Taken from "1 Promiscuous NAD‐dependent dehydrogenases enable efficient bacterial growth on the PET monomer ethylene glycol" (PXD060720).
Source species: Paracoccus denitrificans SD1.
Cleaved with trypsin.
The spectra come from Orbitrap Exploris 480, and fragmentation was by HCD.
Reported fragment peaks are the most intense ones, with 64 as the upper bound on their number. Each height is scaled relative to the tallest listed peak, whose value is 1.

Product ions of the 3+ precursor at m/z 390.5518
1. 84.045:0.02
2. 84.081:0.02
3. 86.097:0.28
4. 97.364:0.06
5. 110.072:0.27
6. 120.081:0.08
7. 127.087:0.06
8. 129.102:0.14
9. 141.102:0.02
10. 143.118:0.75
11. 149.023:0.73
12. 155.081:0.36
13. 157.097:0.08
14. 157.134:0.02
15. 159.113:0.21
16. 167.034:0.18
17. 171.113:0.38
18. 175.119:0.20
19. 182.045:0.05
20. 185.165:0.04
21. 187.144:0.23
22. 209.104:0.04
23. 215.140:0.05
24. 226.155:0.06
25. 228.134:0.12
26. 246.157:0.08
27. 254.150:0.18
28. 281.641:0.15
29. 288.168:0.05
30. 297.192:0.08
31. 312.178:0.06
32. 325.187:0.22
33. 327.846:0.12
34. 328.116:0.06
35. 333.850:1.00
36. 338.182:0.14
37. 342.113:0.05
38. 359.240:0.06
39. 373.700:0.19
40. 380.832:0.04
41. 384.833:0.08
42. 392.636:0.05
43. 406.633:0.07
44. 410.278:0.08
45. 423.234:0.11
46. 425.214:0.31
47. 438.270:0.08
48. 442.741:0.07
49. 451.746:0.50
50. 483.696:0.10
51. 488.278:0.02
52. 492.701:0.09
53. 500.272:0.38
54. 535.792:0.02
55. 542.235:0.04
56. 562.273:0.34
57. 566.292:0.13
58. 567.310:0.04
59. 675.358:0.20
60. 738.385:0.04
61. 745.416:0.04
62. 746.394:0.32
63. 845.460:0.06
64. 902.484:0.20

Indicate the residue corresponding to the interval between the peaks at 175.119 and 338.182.
With a residue mass of 163.063, tyrosine (Y) matches the gap of 163.063.

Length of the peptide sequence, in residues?
11 amino acid residues.

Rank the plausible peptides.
{"VAPGVALHSYR": "99%"}

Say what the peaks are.
86.097 -> imm. L/I; 110.072 -> imm. H; 127.087 -> PG-28 internal; 129.102 -> GV-28 internal; 143.118 -> a2; 155.081 -> PG internal; 157.097 -> GV internal; 171.113 -> b2; 175.119 -> y1; 228.134 -> GVA internal; 254.150 -> PGV internal; 281.641 -> y4(2+); 297.192 -> a4; 325.187 -> b4; 333.850 -> y9(3+); 338.182 -> y2; 373.700 -> y6(2+); 423.234 -> y7(2+); 425.214 -> y3; 438.270 -> PGVAL internal; 442.741 -> y8-18(2+); 451.746 -> y8(2+); 500.272 -> y9(2+); 535.792 -> y10(2+); 562.273 -> y4; 675.358 -> y5; 746.394 -> y6; 845.460 -> y7; 902.484 -> y8